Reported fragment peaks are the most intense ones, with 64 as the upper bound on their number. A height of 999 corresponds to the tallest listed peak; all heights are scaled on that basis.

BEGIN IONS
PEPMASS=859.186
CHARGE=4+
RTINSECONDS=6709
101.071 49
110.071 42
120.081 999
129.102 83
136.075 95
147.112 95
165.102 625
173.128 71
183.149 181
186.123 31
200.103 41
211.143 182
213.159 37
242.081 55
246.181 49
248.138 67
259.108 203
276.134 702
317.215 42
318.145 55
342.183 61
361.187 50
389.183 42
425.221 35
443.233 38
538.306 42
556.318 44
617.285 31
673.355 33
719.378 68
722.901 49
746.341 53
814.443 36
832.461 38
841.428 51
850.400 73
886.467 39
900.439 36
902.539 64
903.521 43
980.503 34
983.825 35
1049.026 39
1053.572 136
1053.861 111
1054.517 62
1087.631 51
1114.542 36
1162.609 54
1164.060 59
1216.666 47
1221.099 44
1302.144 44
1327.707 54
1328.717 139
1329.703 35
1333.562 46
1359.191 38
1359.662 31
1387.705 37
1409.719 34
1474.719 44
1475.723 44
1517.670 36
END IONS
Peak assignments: [(147.112, "y1 +K"), (246.181, "y2 +V"), (317.215, "y3 +A"), (902.539, "y9"), (1087.631, "y11 +GK"), (1216.666, "y12 +E"), (722.901, "y14(2+) +VE"), (886.467, "y17(2+) +PDD"), (980.503, "y19(2+) +TS"), (1049.026, "y20(2+) +H"), (1164.060, "y22(2+) +TE"), (1302.144, "y24(2+) +YL"), (276.134, "b2 +FQ"), (1474.719, "b12"), (129.102, "y1-18"), (1327.707, "y13-18"), (1328.717, "y13-17"), (259.108, "b2-17"), (248.138, "a2"), (183.149, "int(PL-28)"), (186.123, "int(GK)"), (211.143, "int(PL)"), (342.183, "int(PLM)"), (443.233, "int(PLMT)"), (556.318, "int(PLMTL)"), (719.378, "int(PLMTLY)"), (101.071, "Imm-Q"), (110.071, "Imm-H"), (120.081, "Imm-F"), (136.075, "Imm-Y"), (1475.723, "b12 isotope")]
Putative peptide: FQPLMTLYLTEHTSPDDVEEGKNSGLITAVK
Est. probability: 90%
Modifications: none
Elemental formula: C152H241N37O51S
Calculated monoisotopic mass: 3432.7123 Da
Order not fixed by the main ion series: F1-Q2, P3-L7, Y8-L9, T10-E11, T13-S14, P15-D17, V18-E19, G21-K22, N23-T28

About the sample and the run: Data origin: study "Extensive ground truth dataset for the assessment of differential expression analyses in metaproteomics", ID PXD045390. The proteins had been digested by trypsin. Spectra were acquired by HCD fragmentation; the instrument was Orbitrap Exploris 480.